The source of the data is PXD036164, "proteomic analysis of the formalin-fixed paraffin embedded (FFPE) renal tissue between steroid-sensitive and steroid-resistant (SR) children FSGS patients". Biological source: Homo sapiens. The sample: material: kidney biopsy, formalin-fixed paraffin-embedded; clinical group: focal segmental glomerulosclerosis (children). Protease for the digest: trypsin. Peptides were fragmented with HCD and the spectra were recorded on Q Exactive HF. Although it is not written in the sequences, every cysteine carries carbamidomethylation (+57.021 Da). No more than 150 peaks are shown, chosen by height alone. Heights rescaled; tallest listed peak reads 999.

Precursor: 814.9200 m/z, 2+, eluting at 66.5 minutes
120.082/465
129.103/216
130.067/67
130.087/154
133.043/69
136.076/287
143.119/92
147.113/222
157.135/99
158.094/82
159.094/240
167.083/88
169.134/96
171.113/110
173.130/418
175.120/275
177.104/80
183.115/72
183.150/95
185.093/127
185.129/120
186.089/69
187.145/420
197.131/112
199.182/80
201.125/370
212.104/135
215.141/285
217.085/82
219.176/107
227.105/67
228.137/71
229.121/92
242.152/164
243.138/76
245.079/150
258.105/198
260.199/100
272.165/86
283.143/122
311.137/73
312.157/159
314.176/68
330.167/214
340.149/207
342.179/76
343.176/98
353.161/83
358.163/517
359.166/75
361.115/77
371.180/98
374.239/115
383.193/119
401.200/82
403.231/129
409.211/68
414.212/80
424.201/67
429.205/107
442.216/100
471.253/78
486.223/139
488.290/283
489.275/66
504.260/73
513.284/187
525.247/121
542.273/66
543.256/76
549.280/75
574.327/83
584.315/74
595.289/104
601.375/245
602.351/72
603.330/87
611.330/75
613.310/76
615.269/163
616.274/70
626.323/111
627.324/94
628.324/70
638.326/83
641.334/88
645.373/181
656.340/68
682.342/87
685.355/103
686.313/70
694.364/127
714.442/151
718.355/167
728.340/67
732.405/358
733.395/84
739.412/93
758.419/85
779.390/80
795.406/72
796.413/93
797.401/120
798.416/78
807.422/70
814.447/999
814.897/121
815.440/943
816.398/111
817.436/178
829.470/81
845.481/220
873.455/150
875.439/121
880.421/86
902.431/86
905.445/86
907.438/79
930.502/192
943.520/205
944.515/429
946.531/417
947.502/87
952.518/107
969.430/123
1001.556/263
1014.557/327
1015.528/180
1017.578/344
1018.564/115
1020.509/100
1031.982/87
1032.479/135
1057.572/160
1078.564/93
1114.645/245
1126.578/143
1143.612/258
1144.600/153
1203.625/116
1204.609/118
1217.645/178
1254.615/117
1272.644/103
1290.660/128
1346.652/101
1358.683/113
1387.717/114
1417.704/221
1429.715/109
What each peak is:
mz,ion
147.113,y1
260.199,y2
374.239,y3
488.290,y4
601.375,y5
714.442,y6
829.470,y7
943.520,y8
1014.557,y9
1143.612,y10
245.079,b2
358.163,b3
486.223,b4
615.269,b5
686.313,b6
129.103,y1-H2O
130.087,y1-NH3
471.253,y4-NH3
1126.578,y10-NH3
1254.615,y11-NH3
340.149,b3-H2O
217.085,a2
330.167,a3
342.179,internal LNN
359.166,b3 isotope
616.274,b5 isotope
Hits:
* [+27.9949]-DTLQEANDILNNLK (confidence 85%)
* none of these (confidence 15%)
PTMs: formylation on the N-terminus
Theoretical neutral mass: 1627.8053 Da
Backbone bonds with an ion: 12 of 13
Protein: Laminin subunit gamma-1 (LAMC1, P11047)
Protein positions: 1358-1371
Precursor neutral mass: 1627.825 Da